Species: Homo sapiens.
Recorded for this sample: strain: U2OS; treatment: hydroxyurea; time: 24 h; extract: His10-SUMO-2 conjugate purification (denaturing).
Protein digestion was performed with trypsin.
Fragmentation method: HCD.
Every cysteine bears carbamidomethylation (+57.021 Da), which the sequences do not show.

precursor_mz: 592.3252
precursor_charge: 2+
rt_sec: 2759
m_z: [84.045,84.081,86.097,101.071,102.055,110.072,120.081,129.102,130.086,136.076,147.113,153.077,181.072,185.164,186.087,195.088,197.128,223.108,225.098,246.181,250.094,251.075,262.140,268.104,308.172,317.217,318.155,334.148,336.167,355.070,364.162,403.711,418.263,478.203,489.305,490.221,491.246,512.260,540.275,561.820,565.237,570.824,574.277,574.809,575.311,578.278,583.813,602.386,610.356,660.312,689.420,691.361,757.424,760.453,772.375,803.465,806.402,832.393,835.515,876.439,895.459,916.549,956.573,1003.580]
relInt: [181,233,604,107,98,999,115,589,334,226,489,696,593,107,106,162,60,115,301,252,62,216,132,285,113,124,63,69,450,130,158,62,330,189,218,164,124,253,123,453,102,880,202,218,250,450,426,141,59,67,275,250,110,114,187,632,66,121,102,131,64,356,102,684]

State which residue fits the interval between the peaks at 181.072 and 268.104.
A residue mass of 87.032, that of serine (S), matches the observed gap of 87.032.

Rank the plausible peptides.
[Carbamyl]-HSLNSLATAVK
Match confidence: 99%

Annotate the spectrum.
84.081 K-NH3 immonium | 86.097 L/I immonium | 110.072 H immonium | 129.102 y1-H2O | 130.086 y1-NH3 | 147.113 y1 | 153.077 a1 | 181.072 b1 | 246.181 y2 | 250.094 b2-H2O | 268.104 b2 | 317.217 y3 | 418.263 y4 | 478.203 b4-NH3 | 489.305 y5 | 565.237 b5-NH3 | 583.813 p-NH3²⁺ | 602.386 y6 | 689.420 y7 | 803.465 y8 | 916.549 y9 | 1003.580 y10

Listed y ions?
y1, y2, y3, y4, y5, y6, y7, y8, y9 and y10.

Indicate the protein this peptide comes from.
Lysine-specific demethylase 5B (KDM5B, Q9UGL1), residues 985 to 995.

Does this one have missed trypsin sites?
No, none.